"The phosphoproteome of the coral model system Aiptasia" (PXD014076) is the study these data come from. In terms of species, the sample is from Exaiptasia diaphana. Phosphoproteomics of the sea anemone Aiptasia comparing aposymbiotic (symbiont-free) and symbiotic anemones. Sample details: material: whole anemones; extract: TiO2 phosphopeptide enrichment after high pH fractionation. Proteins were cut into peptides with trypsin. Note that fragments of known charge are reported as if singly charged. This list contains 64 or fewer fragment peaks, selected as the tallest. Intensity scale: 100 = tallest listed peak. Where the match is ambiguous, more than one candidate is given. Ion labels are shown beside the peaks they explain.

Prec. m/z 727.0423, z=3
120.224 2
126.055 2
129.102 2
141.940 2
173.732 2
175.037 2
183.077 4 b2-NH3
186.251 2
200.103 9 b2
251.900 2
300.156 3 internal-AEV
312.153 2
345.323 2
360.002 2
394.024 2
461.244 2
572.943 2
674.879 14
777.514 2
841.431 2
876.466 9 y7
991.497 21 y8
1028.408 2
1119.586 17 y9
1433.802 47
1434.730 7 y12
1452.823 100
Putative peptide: AQAEVFVDSIKDFQNALQR
Chance of being right: 0.90
Alternative assignments: n/a
PTMs: none | Monoisotopic mass: 2178.1069 Da | Precursor error: -0.9 ppm | Bonds covered: 5 of 18 | Source protein: Glutathione S-transferase (A0A913WVW1)